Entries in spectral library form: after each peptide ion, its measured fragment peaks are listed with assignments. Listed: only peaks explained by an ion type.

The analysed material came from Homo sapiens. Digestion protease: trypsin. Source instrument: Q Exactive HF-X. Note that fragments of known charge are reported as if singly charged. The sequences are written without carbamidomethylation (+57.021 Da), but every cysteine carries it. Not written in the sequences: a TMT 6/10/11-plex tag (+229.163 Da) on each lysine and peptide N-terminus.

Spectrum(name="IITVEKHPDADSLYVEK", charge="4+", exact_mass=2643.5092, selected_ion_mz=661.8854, mzs=np.array([110.071, 136.076, 201.123, 213.087, 230.170, 284.124, 315.259, 343.254, 376.275, 399.151, 456.338, 486.183, 487.308, 505.318, 604.387, 656.454, 767.451, 785.497, 1142.755, 1251.819, 1279.815, 1491.895, 1562.933, 1677.958, 1736.994, 1746.980, 1764.990, 1850.079, 1878.072]), intensities=np.array([27, 56, 6, 10, 81, 7, 10, 20, 60, 12, 9, 5, 11, 87, 62, 7, 37, 9, 54, 49, 99, 64, 13, 100, 32, 89, 64, 22, 14]), label=["immonium H", "immonium Y", "int. TV", "int. PD", "tag ion", "int. PDA", "a1", "b1", "y1", "int. PDAD", "b2", "int. PDADS", "y2-H2O", "y2", "y3", "b4", "y4", "b5", "b6", "a7", "b7", "b9", "b10", "b11", "a12", "b12-H2O", "b12", "a13", "b13"])
Estimated probability: 99%